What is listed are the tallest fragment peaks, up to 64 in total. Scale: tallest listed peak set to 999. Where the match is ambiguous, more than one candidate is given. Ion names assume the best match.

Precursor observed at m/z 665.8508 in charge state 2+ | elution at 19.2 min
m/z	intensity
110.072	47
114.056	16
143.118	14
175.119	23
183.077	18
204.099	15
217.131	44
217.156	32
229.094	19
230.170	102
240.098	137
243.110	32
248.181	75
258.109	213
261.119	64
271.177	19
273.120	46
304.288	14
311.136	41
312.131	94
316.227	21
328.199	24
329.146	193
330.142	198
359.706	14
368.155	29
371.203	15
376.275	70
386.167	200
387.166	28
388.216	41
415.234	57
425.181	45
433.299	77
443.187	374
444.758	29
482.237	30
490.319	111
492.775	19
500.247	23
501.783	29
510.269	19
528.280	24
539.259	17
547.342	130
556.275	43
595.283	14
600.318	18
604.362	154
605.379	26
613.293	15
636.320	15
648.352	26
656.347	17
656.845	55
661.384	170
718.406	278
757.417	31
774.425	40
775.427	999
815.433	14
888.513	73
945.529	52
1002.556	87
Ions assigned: y(1) +K[+229.1629] = 376.275, y(2) +G = 433.299, y(3) +G = 490.319, y(4) +G = 547.342, y(5) +G = 604.362, y(6) +G = 661.384, y(7) +G = 718.406, y(7)^2 = 359.706, y(8) +G = 775.427, y(8)^2 = 388.216, y(9) +I = 888.513, y(9)^2 = 444.758, y(10) +G = 945.529, y(11) +G = 1002.556, y(11)^2 = 501.783, b(1) +[+42.0106]-A = 114.056, b(3) +SG = 258.109, b(4) +A = 329.146, b(5) +G = 386.167, b(6) +G = 443.187, b(7) +I = 556.275, b(8) +G = 613.293, y(14)-H2O^2 = 600.318, b(2)-H2O = 183.077, b(3)-H2O = 240.098, b(4)-H2O = 311.136, b(5)-H2O = 368.155, b(6)-H2O = 425.181, b(8)-H2O = 595.283, a(7) = 528.280, p-H2O^2 = 656.845, int GGGG = 229.094, int GAGG = 243.110, int SGAG = 273.120, whole tag = 230.170
Top hit: [+42.0106]-ASGAGGIGGGGGGGK[+229.1629] (confidence 99%)
Modified residues: acetylation on the N-terminus and a TMT 6/10/11-plex tag on K15 | Chemical formula: C51[13C]4H92N17[15N]O20 | Monoisotopic mass: 1329.6840 Da | Bonds covered: 13 of 14 | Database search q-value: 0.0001 | Protein match: Nuclear pore complex protein Nup153 (Nup153, P49791) | Protein positions: 2-16 | Species: Rattus norvegicus

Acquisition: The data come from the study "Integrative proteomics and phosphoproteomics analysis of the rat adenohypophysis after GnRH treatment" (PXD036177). The sample originates from Rattus norvegicus. Sample details: material: adenohypophysis; multiplexed conditions: negative control and GnRH (gonadorelin) treated. Digestion of the proteins employed trypsin. How were the spectra acquired? On Q Exactive HF, using HCD.